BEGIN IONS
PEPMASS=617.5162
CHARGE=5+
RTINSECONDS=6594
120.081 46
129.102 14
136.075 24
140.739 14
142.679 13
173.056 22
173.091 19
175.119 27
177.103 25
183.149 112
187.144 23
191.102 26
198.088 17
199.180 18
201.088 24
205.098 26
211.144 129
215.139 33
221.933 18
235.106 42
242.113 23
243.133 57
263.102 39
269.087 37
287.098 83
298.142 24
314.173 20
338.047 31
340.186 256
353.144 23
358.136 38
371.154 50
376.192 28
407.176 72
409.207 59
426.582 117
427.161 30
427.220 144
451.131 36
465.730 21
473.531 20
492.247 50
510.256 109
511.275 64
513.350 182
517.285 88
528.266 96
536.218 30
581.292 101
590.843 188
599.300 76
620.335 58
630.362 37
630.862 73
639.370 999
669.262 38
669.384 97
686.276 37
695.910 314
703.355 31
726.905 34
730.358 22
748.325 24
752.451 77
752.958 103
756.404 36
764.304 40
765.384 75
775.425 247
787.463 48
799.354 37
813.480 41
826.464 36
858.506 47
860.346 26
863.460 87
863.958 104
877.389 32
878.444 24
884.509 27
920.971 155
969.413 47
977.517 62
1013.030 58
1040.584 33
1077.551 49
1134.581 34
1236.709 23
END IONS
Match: DGNASGTTLLEALDC(cys)ILPPTRPTDKPLR (90%)
Molecular formula: C130H219N37O45S2
Theoretical neutral mass: 3082.5427 Da
Precursor error: +0.6 ppm
Share of listed intensity explained: 56%
Bond coverage: 15 of 27
Measured neutral mass: 3082.545 Da
Stretches of unproven order: D1-G2, S5-L9, P19-D24, K25-L27
Matched peaks: 639.370 (y11++) | 695.910 (y12++) | 590.843 (y10++) | 513.350 (y4) | 920.971 (y15++) | 211.144 (internal LP) | 426.582 (y11+++) | 183.149 (internal LP-CO) | 863.958 (y14++ isotope) | 752.958 (y13++ isotope) | 863.460 (y14++) | 287.098 (b3) | 752.451 (y13++) | 630.862 (y11-NH3++) | 977.517 (y16++) | 1013.030 (y17++) | 243.133 (internal LE) | 1077.551 (y18++) | 358.136 (b4) | 630.362 (y11-H2O++) | 686.276 (b8-H2O) | 269.087 (b3-H2O) | 799.354 (b9-H2O) | 451.131 (internal LDC(cys)) | 756.404 (y19+++) | 215.139 (internal TL) | 338.047 (internal DC(cys)) | 427.161 (b5-H2O) | 175.119 (y1) | 201.088 (internal EA) | 187.144 (internal TL-CO) | 173.056 (b2) | 314.173 (internal LEA) | 173.091 (internal EA-CO)

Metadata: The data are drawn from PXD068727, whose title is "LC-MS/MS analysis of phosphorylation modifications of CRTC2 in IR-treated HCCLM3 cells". The specimen is from Homo sapiens. Conditions of this sample: strain: HCCLM3; material: cells; treatment: ionizing irradiation; extract: CRTC2 pull-down, tryptic digest. The proteins were cleaved with trypsin. Instrument used: Orbitrap Eclipse. Fragmentation used: HCD.